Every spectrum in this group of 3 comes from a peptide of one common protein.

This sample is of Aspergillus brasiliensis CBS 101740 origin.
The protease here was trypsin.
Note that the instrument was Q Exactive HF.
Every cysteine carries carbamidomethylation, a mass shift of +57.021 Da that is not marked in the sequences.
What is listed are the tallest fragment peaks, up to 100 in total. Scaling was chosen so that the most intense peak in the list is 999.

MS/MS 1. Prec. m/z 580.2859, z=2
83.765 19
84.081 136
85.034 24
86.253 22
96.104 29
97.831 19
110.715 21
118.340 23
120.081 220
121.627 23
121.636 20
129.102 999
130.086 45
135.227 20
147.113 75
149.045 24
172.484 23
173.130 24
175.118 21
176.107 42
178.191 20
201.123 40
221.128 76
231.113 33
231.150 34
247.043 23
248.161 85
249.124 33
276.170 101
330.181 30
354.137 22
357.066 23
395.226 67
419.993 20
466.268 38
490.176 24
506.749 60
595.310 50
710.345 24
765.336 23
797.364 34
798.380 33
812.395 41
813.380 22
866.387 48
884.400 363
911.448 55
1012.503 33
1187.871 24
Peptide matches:
1. FKSSDEAFTK: 0.99
Assignments: 129.102 -> y1-H2O, 884.400 -> y8, 120.081 -> immonium F, 84.081 -> immonium K-NH3, 276.170 -> b2, 248.161 -> y2, 147.113 -> y1, 395.226 -> y3, 506.749 -> y9^2+, 595.310 -> y5, 866.387 -> y8-H2O, 130.086 -> y1-NH3, 466.268 -> y4, 797.364 -> y7, 1012.503 -> y9, 710.345 -> y6, 765.336 -> b7

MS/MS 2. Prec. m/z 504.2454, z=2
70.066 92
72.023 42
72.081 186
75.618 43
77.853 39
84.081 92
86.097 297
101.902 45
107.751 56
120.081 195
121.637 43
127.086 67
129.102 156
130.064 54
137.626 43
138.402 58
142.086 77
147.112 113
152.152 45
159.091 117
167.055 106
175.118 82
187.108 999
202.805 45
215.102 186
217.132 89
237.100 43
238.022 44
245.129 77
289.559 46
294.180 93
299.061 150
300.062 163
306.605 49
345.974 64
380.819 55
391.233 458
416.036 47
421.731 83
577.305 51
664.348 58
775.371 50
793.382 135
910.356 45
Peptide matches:
1. DVESWPFK: 0.99
Assignments: 187.108 -> a2, 391.233 -> y3, 120.081 -> immonium F, 72.081 -> immonium V, 215.102 -> b2, 129.102 -> y1-H2O, 793.382 -> y6, 159.091 -> immonium W, 147.112 -> y1, 294.180 -> y2, 84.081 -> immonium K-NH3, 70.066 -> immonium P, 217.132 -> internal-PF-CO, 245.129 -> internal-PF, 664.348 -> y5, 577.305 -> y4, 775.371 -> y6-H2O

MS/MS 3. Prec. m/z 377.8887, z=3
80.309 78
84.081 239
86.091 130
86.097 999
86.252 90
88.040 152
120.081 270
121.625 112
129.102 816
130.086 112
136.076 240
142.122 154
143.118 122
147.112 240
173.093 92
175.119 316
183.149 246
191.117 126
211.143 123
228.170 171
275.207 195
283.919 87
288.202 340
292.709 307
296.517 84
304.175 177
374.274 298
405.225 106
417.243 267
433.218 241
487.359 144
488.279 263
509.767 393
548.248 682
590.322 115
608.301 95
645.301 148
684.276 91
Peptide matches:
1. RFEDPIVKK: 0.99
Assignments: 86.097 -> immonium L/I, 129.102 -> y1-H2O, 548.248 -> b4, 292.709 -> y5^2+, 374.274 -> y3, 120.081 -> immonium F, 488.279 -> y8^2+, 183.149 -> internal-PI-CO, 433.218 -> b3, 147.112 -> y1, 84.081 -> immonium K-NH3, 275.207 -> y2, 304.175 -> b2, 228.170 -> internal-VK, 88.040 -> immonium D, 645.301 -> b5, 487.359 -> y4, 211.143 -> internal-PI, 130.086 -> y1-NH3, 405.225 -> a3

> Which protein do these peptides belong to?
Endoplasmic reticulum chaperone BIP (ASPBRDRAFT_42852, A0A1L9UIM5).

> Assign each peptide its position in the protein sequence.
RFEDPIVKK (80-88), DVESWPFK (89-96), FKSSDEAFTK (530-539).

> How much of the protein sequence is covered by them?
covered=27; length=614 residues; coverage=4%